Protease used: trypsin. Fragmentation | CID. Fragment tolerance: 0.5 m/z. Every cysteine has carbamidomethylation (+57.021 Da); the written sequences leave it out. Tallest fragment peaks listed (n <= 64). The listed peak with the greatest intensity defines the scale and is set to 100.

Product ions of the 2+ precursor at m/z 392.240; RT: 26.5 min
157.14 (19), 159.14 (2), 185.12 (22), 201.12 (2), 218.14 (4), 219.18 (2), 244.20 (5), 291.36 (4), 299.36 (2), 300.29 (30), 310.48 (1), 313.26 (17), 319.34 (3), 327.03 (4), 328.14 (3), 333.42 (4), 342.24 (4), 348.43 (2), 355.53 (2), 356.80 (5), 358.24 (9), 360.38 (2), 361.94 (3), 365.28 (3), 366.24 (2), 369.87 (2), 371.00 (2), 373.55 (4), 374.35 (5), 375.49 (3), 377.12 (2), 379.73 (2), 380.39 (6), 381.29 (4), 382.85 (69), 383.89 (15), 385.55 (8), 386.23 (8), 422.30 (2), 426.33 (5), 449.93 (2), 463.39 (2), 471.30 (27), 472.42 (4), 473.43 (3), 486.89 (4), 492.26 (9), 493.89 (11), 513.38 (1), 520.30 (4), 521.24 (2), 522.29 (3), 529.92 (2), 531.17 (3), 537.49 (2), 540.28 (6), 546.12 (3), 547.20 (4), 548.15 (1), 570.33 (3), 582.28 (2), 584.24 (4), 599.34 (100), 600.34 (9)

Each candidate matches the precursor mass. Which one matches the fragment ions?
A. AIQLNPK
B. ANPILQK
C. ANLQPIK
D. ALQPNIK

A - AIQLNPK.

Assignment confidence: confident, 99%
Ion assignments: 599.34: y5, 382.85: precursor-H2O 2+, 300.29: y5 2+, 471.30: y4, 185.12: b2, 157.14: a2, 313.26: b3, 358.24: y3, 600.34: y5 iso1, 540.28: b5, 244.20: y2, 426.33: b4, 472.42: y4 iso1, 522.29: b5-H2O